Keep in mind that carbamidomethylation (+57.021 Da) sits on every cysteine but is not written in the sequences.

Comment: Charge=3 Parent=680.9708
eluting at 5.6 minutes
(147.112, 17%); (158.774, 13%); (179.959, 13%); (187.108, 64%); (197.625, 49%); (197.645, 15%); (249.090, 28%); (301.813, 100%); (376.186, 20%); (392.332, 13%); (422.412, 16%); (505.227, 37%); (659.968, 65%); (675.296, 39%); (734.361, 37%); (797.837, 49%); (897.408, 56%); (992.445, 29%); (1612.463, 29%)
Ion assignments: 147.112: y1, 376.186: y4, 505.227: y5, 734.361: y7, 992.445: y9, 249.090: b2, 675.296: precursor-17^3
First choice: M(ox)TAKDVEEEEETKEGGDK
Conf.: 90%
Other candidates: -
Modifications: oxidation on M1 | Monoisotopic mass: 2039.8841 Da | Intensity explained: 30%

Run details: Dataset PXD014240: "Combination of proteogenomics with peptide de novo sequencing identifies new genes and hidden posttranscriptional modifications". The biological source of the sample is Sordaria macrospora. Conditions of this sample: strain: R19027 (wild type); genotype: wild type; genome: PRJNA391581; material: mycelium; time: 7 days; medium: BMM liquid medium; method: trypsin digestion, pH 8. The peptides result from digestion with trypsin.